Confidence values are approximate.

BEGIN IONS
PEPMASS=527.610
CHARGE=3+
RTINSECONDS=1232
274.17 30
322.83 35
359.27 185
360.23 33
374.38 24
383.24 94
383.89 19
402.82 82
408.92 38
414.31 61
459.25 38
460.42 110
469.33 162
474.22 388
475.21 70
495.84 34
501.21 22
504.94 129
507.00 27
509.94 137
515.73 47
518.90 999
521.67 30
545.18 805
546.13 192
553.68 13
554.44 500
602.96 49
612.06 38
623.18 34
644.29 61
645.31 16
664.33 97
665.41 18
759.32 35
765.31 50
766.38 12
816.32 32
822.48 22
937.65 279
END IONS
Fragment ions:
b(8)^2: 518.90
y(5): 545.18
b(9)^2: 554.44
y(4): 474.22
y(5) M+1: 546.13
y(3): 359.27
b(7)^2: 469.33
b(8)-18^2: 509.94
b(7)-18^2: 460.42
b(4): 664.33
b(5)^2: 383.24
b(6)-18^2: 402.82
y(4) M+1: 475.21
b(2): 414.31
y(6): 644.29
b(5): 765.31
b(10)-18^2: 602.96
y(9)^2: 459.25
y(8)^2: 408.92
y(6)^2: 322.83
y(7): 759.32
y(3) M+1: 360.23
y(8): 816.32
b(6): 822.48
b(3): 501.21
b(4) M+1: 665.41
y(6) M+1: 645.31
b(5) M+1: 766.38
Leading candidate: [+229.1629]-AISYTGDVADPSR - high, 99%
Modifications: a TMT 6/10/11-plex tag on the N-terminus
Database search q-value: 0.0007
From protein: Pyruvate carboxylase, mitochondrial (PC, P11498)
Location: 703-715
Organism: Homo sapiens
Cleavage: one end was not made by the enzyme
Residues the ladder does not order: A1-I2, P11-R13

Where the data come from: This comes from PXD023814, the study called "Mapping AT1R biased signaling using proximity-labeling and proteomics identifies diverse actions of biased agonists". Biological source: Homo sapiens. Sample conditions: material: cells (streptavidin-enriched proximity-labeled proteins); genotype: doxycycline-inducible AT1R-APEX overexpression; extract: biotin-streptavidin enrichment; method: TMT multiplexed labeling, Orbitrap. Digestion protease: trypsin. Which fragmentation method? CID. Fragments were measured at unit resolution, so match them within 0.5 m/z.